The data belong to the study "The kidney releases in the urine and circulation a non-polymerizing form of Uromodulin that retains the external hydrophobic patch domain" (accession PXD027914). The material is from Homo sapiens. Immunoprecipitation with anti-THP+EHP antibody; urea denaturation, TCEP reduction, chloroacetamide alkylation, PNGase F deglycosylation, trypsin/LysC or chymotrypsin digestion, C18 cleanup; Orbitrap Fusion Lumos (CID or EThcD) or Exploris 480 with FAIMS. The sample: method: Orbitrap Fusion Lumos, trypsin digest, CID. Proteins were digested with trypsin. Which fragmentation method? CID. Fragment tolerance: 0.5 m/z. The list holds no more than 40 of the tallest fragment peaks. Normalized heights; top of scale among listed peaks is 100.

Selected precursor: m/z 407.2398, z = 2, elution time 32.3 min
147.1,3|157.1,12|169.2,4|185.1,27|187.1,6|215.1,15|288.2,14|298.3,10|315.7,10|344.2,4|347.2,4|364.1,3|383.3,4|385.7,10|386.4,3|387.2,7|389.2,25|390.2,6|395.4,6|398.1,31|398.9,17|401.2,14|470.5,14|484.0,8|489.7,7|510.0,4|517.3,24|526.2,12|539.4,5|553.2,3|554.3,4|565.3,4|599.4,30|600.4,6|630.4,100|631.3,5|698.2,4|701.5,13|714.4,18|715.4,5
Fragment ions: 398.1 precursor-H2O²⁺ | 599.4 y5 | 714.4 y6 | 215.1 b2 | 470.5 y4 | 600.4 y5 13C | 187.1 a2 | 715.4 y6 13C | 554.3 b5 | 344.2 b3 | 147.1 y1
Likeliest peptide: VDEPLLK - confident
Modifications: none
Calculated monoisotopic mass: 812.4644 Da
Error: +0.8 ppm
Explained intensity: 27%
Cleavages seen: 5 of 6
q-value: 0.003
Protein match: Triokinase/FMN cyclase (TKFC, Q3LXA3)
Observed mass: 812.465 Da
Peptide ends: one end was not made by the enzyme
Order taken from the database: P4-L5